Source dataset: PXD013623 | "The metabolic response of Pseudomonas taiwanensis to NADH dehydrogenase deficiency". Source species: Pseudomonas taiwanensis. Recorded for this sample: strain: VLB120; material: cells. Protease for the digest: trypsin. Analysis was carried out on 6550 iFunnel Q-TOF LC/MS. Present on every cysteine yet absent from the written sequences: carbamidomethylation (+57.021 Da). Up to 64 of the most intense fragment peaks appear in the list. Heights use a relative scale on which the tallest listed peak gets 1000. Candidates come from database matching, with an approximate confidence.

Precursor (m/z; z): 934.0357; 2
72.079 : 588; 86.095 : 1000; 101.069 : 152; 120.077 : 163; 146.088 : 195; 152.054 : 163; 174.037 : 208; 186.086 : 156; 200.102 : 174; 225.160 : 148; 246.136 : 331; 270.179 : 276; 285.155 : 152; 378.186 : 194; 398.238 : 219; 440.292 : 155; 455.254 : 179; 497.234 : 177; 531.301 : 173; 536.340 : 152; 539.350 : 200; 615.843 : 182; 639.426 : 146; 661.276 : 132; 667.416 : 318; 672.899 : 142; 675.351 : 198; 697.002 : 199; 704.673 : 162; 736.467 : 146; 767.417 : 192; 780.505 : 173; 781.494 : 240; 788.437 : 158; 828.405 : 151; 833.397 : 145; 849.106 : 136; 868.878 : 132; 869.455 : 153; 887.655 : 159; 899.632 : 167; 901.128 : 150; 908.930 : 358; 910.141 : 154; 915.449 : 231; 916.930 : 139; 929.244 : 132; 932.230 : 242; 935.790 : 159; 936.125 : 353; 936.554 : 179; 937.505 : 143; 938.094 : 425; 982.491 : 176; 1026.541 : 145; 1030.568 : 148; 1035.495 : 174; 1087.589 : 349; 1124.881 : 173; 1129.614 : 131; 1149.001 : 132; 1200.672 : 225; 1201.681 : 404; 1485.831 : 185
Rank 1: LGVIGAGVIGLELGSVWAR
Confidence: fairly confident
Mods: none; Calculated mass: 1866.0727 Da; Precursor error: -8.5 ppm; Intensity explained: 30%; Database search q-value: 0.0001; Protein match: Dihydrolipoyl dehydrogenase (lpdA, A0A7L9GF89); Species: Pseudomonas taiwanensis; Stretches of unproven order: L1-V3, I4-G5, A6-V8, L11-E12, G14-S15, V16-R19
Assigned peaks:
72.079 : 588 imm. V; 86.095 : 1000 imm. L/I; 101.069 : 152 ?; 120.077 : 163 ?; 146.088 : 195 ?; 152.054 : 163 ?; 174.037 : 208 ?; 186.086 : 156 internal GAG; 200.102 : 174 ?; 225.160 : 148 ?; 246.136 : 331 ?; 270.179 : 276 b3+; 285.155 : 152 internal GAGV; 378.186 : 194 ?; 398.238 : 219 ?; 440.292 : 155 b5+; 455.254 : 179 ?; 497.234 : 177 ?; 531.301 : 173 y4+; 536.340 : 152 ?; 539.350 : 200 ?; 615.843 : 182 ?; 639.426 : 146 ?; 661.276 : 132 ?; 667.416 : 318 b8+; 672.899 : 142 ?; 675.351 : 198 y6+; 697.002 : 199 ?; 704.673 : 162 ?; 736.467 : 146 ?; 767.417 : 192 ?; 780.505 : 173 b9+; 781.494 : 240 ?; 788.437 : 158 y7+; 828.405 : 151 ?; 833.397 : 145 ?; 849.106 : 136 ?; 868.878 : 132 ?; 869.455 : 153 ?; 887.655 : 159 ?; 899.632 : 167 ?; 901.128 : 150 ?; 908.930 : 358 ?; 910.141 : 154 ?; 915.449 : 231 ?; 916.930 : 139 ?; 929.244 : 132 ?; 932.230 : 242 ?; 935.790 : 159 ?; 936.125 : 353 ?; 936.554 : 179 ?; 937.505 : 143 ?; 938.094 : 425 ?; 982.491 : 176 ?; 1026.541 : 145 ?; 1030.568 : 148 y9+; 1035.495 : 174 ?; 1087.589 : 349 y10+; 1124.881 : 173 ?; 1129.614 : 131 ?; 1149.001 : 132 ?; 1200.672 : 225 y11+; 1201.681 : 404 ?; 1485.831 : 185 ?